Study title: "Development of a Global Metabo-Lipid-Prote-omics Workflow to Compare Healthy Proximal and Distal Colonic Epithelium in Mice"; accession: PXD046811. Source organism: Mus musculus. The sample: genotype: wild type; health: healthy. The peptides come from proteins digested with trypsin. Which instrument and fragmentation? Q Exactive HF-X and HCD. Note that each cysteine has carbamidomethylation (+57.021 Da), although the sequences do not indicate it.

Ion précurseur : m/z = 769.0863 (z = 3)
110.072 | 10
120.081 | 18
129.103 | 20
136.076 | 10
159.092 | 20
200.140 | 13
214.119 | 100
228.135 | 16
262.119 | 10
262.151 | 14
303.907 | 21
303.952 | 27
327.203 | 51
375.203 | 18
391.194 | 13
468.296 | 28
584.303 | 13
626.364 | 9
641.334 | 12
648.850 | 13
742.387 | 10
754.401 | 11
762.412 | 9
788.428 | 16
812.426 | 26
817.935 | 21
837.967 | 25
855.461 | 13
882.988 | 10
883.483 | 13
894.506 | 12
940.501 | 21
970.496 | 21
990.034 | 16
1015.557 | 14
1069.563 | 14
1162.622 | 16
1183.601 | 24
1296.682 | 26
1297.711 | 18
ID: VNIVDLQQVINVDLTHIESR
P(correct): 0.99
Calculated mass: 2304.2438 Da
Precursor mass error: -2.9 ppm
Intensity explained: 57%
From protein: E3 UFM1-protein ligase 1 (Ufl1, Q8CCJ3)
Taxon: Mus musculus
Precursor neutral mass: 2304.237 Da
Residues the ladder does not order: V1-N2, L6-Q7, Q8-V9, H16-I17, S19-R20
Peak labels: [(110.072, "H immonium"), (200.140, "int. NI-CO"), (214.119, "b2"), (228.135, "int. NI"), (262.151, "y2"), (327.203, "b3"), (391.194, "y3"), (641.334, "y5"), (648.850, "y11++"), (742.387, "y6"), (762.412, "y13++"), (817.935, "y14-NH3++"), (855.461, "y7"), (882.988, "y15++"), (883.483, "y15++ M+1"), (940.501, "y16++"), (970.496, "y8"), (990.034, "y17++"), (1069.563, "y9"), (1183.601, "y10"), (1296.682, "y11")]